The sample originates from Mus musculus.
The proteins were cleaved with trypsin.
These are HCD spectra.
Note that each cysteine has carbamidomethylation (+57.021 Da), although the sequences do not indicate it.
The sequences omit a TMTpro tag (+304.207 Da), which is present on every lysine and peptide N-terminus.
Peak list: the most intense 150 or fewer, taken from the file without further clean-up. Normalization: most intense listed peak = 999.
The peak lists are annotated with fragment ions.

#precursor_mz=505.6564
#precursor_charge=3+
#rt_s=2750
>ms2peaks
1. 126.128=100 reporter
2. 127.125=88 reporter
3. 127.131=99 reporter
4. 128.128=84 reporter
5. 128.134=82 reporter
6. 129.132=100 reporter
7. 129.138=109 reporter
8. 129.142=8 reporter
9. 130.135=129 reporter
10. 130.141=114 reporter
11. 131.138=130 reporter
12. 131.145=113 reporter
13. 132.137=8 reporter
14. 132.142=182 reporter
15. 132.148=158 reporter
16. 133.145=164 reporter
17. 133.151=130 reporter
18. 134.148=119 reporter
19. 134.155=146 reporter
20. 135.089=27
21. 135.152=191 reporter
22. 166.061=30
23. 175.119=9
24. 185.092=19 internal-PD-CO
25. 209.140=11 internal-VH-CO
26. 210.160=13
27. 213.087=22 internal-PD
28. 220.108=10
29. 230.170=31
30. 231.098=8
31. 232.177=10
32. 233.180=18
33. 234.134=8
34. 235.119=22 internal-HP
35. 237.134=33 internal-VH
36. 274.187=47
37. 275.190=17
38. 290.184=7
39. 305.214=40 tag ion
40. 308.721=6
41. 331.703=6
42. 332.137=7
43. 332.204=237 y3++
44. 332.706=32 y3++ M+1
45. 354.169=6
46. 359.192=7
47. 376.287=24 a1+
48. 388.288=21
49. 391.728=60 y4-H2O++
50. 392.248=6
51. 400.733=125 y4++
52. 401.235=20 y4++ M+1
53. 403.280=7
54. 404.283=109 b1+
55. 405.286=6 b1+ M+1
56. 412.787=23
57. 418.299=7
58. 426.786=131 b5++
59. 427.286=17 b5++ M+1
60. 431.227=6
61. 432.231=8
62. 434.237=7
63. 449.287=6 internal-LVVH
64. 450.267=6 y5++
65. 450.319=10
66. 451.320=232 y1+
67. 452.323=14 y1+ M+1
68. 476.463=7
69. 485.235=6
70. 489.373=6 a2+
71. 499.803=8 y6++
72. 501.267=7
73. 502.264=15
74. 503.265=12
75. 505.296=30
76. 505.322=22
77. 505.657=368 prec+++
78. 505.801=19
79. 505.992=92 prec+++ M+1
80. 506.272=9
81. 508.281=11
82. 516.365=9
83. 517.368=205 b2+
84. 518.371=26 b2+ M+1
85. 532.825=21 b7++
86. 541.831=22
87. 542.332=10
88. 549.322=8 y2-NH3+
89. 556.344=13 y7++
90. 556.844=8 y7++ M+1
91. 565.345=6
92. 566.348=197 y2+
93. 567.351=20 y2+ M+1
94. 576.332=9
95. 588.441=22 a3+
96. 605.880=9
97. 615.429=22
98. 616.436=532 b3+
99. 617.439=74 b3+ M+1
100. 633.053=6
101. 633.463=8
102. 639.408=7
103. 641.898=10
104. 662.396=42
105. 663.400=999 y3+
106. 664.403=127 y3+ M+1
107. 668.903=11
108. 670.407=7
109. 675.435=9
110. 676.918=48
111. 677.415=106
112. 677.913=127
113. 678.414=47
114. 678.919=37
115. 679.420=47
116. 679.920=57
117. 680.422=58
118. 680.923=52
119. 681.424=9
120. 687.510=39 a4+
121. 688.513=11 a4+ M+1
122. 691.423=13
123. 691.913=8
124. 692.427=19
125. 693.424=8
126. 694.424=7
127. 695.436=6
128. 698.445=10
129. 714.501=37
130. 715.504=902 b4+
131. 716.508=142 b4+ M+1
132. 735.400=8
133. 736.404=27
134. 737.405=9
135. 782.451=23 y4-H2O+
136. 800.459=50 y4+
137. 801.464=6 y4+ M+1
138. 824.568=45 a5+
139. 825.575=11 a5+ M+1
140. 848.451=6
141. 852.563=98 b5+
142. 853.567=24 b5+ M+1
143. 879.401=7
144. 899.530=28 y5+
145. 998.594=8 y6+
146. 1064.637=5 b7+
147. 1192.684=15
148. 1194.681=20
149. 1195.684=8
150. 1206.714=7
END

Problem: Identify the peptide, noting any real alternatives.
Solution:
- VLVVHPDK (very high, 99%)